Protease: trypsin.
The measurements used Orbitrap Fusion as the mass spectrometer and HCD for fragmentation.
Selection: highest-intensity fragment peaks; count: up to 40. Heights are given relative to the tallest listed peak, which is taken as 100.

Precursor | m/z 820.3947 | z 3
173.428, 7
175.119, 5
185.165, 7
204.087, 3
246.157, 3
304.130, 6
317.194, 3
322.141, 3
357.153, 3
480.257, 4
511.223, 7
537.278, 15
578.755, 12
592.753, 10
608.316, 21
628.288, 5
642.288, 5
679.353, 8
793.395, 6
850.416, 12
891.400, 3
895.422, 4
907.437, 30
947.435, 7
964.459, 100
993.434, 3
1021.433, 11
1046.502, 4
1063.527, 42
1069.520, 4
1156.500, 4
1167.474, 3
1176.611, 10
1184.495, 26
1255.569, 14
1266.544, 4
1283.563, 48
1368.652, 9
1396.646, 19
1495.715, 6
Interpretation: SSFANDNREYVIVGGGNAAGYAAR
Probability correct: 99%
Other contenders: none close
Modified residues: none
Molecular formula: C105H159N33O36
Calculated mass: 2458.1625 Da
Precursor mass error: -0.1 ppm
Measured neutral mass: 2458.162 Da
Ions assigned: {"964.459": "y11", "1283.563": "b11", "1063.527": "y12", "907.437": "y10", "1184.495": "b10", "608.316": "y6", "1396.646": "b12", "537.278": "y5", "1255.569": "a11", "850.416": "y9", "1021.433": "b9", "592.753": "b10²⁺", "1176.611": "y13", "1368.652": "a12", "679.353": "y7", "511.223": "b9²⁺", "947.435": "y11-NH3", "793.395": "y8", "1495.715": "b13", "304.130": "b3-H2O", "175.119": "y1", "642.288": "b11²⁺", "1069.520": "y21²⁺", "1156.500": "a10", "480.257": "y4", "1266.544": "b11-NH3", "1046.502": "y12-NH3", "322.141": "b3", "317.194": "y3", "993.434": "a9", "246.157": "y2", "1167.474": "b10-NH3"}